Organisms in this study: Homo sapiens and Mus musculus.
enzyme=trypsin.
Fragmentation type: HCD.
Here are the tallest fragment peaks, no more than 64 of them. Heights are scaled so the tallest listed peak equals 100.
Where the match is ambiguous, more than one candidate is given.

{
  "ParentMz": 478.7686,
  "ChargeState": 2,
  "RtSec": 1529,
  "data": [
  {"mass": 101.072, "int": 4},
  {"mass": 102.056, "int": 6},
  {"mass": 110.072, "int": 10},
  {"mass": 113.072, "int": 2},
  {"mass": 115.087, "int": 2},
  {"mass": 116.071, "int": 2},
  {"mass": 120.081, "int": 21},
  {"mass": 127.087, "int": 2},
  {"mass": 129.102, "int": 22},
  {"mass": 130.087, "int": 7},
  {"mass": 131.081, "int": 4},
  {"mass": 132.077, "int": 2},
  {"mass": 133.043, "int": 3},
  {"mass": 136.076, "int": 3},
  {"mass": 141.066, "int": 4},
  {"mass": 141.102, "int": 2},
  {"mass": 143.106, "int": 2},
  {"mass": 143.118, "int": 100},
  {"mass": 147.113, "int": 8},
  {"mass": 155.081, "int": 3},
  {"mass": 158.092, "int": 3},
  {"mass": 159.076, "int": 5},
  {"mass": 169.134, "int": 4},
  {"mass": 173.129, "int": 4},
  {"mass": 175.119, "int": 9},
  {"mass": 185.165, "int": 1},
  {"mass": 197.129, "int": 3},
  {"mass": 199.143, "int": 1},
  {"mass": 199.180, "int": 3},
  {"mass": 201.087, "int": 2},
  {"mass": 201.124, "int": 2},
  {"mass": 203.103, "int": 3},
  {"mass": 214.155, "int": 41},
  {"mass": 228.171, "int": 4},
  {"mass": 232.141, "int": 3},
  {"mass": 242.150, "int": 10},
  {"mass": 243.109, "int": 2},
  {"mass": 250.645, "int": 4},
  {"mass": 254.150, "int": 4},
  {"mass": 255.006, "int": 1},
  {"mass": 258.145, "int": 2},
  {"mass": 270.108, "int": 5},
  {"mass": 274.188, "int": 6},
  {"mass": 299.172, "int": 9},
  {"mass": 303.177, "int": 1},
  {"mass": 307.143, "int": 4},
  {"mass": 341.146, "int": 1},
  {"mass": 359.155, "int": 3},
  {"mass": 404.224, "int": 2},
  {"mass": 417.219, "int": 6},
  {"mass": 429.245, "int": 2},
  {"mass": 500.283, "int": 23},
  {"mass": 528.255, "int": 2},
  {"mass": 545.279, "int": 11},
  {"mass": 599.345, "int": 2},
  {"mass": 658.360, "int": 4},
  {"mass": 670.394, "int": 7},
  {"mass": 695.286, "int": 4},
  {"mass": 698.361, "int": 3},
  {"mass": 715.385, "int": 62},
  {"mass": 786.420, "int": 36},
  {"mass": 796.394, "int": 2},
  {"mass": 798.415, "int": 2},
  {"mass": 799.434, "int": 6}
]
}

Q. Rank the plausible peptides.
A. LQGLQGAGGR
Estimated confidence: high, 98%
Close rivals: -

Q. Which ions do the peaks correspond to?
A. 101.072 Q immonium; 158.092 y1-NH3; 175.119 y1; 214.155 a2; 232.141 y2; 242.150 b2; 243.109 internal-GAGG; 299.172 b3; 417.219 y5; 528.255 y6-NH3; 545.279 y6; 658.360 y7; 698.361 y8-NH3; 715.385 y8

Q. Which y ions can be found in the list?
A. y1, y2, y5, y6, y7 and y8.

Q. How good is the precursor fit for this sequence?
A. The calculated m/z equals 478.7672; accordingly, the error equals +2.8 ppm.

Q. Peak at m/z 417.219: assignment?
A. You are looking at y5 at m/z 417.219, which corresponds to the last 5 residues (GAGGR), charge 1+.

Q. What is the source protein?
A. Kinesin-like protein KIF1C (Kif1c, O35071, Mus musculus), residues 948 to 957.